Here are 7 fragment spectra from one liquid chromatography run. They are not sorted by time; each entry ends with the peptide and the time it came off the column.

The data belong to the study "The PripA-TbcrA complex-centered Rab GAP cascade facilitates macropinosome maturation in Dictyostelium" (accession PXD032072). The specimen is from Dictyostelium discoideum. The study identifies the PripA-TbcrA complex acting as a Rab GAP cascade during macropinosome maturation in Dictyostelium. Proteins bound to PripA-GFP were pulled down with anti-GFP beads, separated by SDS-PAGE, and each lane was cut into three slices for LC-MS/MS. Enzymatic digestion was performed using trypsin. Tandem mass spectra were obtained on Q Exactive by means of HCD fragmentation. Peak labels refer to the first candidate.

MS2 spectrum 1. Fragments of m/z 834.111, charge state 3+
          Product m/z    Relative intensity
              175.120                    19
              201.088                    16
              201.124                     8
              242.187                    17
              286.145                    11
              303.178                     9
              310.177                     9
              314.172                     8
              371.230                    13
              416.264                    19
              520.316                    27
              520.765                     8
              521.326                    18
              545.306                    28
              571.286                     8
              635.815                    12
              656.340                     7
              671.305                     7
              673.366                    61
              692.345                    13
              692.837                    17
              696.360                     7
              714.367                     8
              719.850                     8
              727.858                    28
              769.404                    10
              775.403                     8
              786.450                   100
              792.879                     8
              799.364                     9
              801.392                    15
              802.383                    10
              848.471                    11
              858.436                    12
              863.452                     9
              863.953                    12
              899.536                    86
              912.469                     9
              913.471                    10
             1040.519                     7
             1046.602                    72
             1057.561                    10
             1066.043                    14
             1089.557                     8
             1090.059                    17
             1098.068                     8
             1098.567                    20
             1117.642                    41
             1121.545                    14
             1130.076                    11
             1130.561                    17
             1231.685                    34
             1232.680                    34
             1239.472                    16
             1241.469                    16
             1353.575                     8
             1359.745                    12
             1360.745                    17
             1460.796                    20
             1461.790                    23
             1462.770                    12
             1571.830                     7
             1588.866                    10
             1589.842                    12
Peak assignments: y1 at 175.120; b2 at 242.187; y2 at 303.178; b3 at 371.230; y3 at 416.264; b9²⁺ at 520.765; y4 at 545.306; b10²⁺ at 571.286; y5-NH3 at 656.340; y5 at 673.366; b12²⁺ at 692.345; b13²⁺ at 727.858; b7 at 775.403; y6 at 786.450; b14-NH3²⁺ at 792.879; b14²⁺ at 801.392; b8-CH4SO at 848.471; y14²⁺ at 863.452; y14²⁺ isotope at 863.953; y7 at 899.536; b8 at 912.469; b8 isotope at 913.471; b9 at 1040.519; y8 at 1046.602; y19-CH4SO²⁺ at 1098.068; y19-CH4SO²⁺ isotope at 1098.567; y9 at 1117.642; y19-NH3²⁺ at 1121.545; y19²⁺ at 1130.076; y10 at 1231.685; y10 isotope at 1232.680; y11 at 1359.745; y11 isotope at 1360.745; y12 at 1460.796; y12 isotope at 1461.790; y13-NH3 at 1571.830; y13 at 1588.866
Rank 1: IKESM[Oxidation]VAHQTQNAFLLQEIQR
Reliability: secure, 99%
Eluted at 41.6 min

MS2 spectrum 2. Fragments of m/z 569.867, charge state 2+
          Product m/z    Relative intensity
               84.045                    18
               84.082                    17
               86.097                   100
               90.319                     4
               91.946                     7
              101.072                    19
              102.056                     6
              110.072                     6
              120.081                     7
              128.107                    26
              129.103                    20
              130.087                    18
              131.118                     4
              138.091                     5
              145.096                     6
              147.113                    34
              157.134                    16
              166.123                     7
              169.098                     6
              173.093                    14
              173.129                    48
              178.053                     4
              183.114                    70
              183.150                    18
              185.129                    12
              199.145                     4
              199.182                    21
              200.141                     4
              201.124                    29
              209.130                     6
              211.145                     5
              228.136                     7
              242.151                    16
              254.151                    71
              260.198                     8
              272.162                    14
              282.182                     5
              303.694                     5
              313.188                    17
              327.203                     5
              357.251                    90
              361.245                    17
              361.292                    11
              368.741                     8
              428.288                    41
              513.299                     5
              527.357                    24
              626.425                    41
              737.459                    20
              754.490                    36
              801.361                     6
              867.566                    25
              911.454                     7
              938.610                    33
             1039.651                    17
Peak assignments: imm. Q-NH3 at 84.045; imm. K-NH3 at 84.082; imm. L/I at 86.097; imm. Q at 101.072; y1-H2O at 129.103; y1-NH3 at 130.087; int TA-CO at 145.096; y1 at 147.113; int AL-CO at 157.134; int AP at 169.098; int TA at 173.093; a2 at 173.129; b2-H2O at 183.114; int PL-CO at 183.150; int AL at 185.129; int VV at 199.145; int QV-CO at 200.141; b2 at 201.124; int PL at 211.145; int QV at 228.136; int LQ at 242.151; b3-H2O at 254.151; y2 at 260.198; b3 at 272.162; int APL at 282.182; int ALQ at 313.188; int QVV at 327.203; y3 at 357.251; y4 at 428.288; b5 at 513.299; y5 at 527.357; y6 at 626.425; y7-NH3 at 737.459; y7 at 754.490; y8 at 867.566; y9 at 938.610; y10 at 1039.651
Rank 1: VTALQVVAPLK
Reliability: secure, 99%
Eluted at 46.7 min

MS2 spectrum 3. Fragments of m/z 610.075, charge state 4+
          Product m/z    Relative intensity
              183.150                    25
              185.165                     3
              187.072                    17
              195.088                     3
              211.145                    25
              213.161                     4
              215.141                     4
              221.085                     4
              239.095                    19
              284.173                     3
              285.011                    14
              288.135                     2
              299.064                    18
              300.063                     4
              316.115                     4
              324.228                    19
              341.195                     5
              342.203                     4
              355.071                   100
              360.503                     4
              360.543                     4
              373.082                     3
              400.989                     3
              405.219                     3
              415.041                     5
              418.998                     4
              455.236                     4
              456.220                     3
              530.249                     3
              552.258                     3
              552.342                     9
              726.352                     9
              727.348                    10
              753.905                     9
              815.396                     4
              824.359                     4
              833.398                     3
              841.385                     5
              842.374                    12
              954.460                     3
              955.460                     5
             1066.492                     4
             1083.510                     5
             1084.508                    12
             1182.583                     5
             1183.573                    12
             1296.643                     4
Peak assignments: b2 at 187.072; y2 at 284.173; b3 at 316.115; y3 at 341.195; y4 at 455.236; y7 at 726.352; b8-H2O at 815.396; y8-NH3 at 824.359; b8 at 833.398; y8 at 841.385; y9 at 954.460; y10-NH3 at 1066.492; y10 at 1083.510; y11 at 1182.583
Rank 1: GEELFTGVVPILVELDGDVNGHK
Reliability: secure, 99%
Eluted at 79.1 min

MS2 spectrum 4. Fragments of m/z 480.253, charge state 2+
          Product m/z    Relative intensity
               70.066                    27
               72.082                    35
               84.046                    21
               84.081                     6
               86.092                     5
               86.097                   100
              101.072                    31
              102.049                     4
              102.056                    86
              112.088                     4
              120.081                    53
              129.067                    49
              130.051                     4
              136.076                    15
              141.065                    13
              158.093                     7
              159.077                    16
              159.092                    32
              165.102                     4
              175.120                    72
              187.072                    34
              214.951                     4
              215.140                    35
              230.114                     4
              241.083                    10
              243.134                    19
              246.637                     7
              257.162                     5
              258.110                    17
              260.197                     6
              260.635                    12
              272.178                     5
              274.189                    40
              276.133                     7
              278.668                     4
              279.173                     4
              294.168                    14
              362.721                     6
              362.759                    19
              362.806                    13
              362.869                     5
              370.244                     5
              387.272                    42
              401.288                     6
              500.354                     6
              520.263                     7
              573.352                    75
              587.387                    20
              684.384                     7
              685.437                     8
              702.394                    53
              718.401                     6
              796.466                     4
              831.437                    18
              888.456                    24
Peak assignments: imm. V at 72.082; imm. E-H2O at 84.046; imm. L/I at 86.097; a2 at 101.072; imm. E at 102.056; imm. R-NH3 at 112.088; b2 at 129.067; y1-NH3 at 158.093; int GE-CO at 159.077; imm. W at 159.092; y1 at 175.120; int GE at 187.072; a3 at 230.114; y2-NH3 at 257.162; b3 at 258.110; y2 at 274.189; y4-NH3²⁺ at 278.668; y3-NH3 at 370.244; y3 at 387.272; y4 at 573.352; y5-H2O at 684.384; y5 at 702.394; y6 at 831.437; y7 at 888.456
Rank 1: AGEEWLVR
Reliability: secure, 99%
Eluted at 35.3 min

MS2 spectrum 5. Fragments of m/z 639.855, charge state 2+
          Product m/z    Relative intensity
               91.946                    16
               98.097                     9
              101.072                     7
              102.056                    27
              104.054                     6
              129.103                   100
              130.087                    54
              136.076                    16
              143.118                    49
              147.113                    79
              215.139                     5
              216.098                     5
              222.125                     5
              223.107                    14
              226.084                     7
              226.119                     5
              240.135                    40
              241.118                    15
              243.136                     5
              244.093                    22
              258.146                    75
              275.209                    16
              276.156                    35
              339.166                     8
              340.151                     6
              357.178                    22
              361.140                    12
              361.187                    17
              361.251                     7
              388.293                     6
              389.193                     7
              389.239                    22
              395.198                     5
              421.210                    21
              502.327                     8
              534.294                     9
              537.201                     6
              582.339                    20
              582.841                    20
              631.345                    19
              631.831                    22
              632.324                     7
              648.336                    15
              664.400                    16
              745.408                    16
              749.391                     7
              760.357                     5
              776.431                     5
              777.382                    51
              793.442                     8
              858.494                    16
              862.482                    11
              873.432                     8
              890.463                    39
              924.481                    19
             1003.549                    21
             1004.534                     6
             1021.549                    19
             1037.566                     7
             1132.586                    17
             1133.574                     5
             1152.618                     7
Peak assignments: imm. Q at 101.072; imm. E at 102.056; y1-H2O at 129.103; y1-NH3 at 130.087; imm. Y at 136.076; y1 at 147.113; b2-H2O at 240.135; b2-NH3 at 241.118; b2 at 258.146; y2 at 275.209; b3 at 421.210; b4 at 534.294; precursor-NH3²⁺ at 631.345; y8-H2O at 1003.549; y8-NH3 at 1004.534; y9-NH3 at 1133.574
Rank 1: KEYLQNEVKK
Reliability: probable, 90%
Eluted at 39.6 min

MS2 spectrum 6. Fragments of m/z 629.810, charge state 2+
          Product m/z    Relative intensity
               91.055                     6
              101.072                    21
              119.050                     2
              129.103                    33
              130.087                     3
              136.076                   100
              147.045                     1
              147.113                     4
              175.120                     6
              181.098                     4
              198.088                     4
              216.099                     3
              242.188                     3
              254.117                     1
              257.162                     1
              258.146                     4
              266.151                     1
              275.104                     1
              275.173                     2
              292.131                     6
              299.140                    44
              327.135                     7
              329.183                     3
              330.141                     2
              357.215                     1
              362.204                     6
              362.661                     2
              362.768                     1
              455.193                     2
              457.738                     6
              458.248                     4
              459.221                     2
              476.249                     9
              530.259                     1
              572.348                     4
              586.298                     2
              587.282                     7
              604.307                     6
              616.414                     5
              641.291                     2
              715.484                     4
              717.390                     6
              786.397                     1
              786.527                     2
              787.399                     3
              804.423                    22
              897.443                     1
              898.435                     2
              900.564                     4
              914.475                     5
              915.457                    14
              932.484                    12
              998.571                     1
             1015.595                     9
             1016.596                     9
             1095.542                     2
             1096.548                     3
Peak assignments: imm. Q at 101.072; y1-H2O at 129.103; y1-NH3 at 130.087; imm. Y at 136.076; y1 at 147.113; int QS-H2O at 198.088; int QS at 216.099; y2-H2O at 257.162; y2-NH3 at 258.146; y2 at 275.173; int YQ at 292.131; a2 at 299.140; b2 at 327.135; int QSL at 329.183; int QNS at 330.141; y3 at 362.204; b3 at 455.193; y8-H2O²⁺ at 457.738; y4-NH3 at 459.221; y4 at 476.249; y5-H2O at 586.298; y5-NH3 at 587.282; y5 at 604.307; y6 at 717.390; y7-NH3 at 787.399; y7 at 804.423; y8-H2O at 914.475; y8-NH3 at 915.457; y8 at 932.484; y9 at 1095.542; y9 isotope at 1096.548
Rank 1: YYQSLQNSQK
Reliability: secure, 99%
Probably mixed in: LKDNAVTVIKR, charge 2, m/z 628.89; its peaks: y1 at 175.120; b2 at 242.188; b3 at 357.215; y5 at 616.414; y6 at 715.484; y7 at 786.527; y8 at 900.564; y9 at 1015.595
Eluted at 12.6 min

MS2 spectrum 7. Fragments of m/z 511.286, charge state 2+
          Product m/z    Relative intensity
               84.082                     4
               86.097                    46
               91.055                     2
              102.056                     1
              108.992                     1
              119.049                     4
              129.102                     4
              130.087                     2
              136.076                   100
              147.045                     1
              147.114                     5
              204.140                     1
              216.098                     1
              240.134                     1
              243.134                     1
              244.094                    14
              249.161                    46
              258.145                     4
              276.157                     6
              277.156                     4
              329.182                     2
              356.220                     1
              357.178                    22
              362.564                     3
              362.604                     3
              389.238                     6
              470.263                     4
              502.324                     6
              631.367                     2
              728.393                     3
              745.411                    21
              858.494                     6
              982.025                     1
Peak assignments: imm. K-NH3 at 84.082; imm. L/I at 86.097; imm. E at 102.056; y1-H2O at 129.102; y1-NH3 at 130.087; imm. Y at 136.076; y1 at 147.114; int NE-CO at 216.098; int EL at 243.134; int NE at 244.094; a2 at 249.161; y2-H2O at 258.145; y2 at 276.157; b2 at 277.156; int ELL at 356.220; int INE at 357.178; y3 at 389.238; int INEL at 470.263; y4 at 502.324; y5 at 631.367; b6-H2O at 728.393; y6 at 745.411; y7 at 858.494
Rank 1: YINELLEK
Reliability: secure, 99%
Eluted at 37.7 min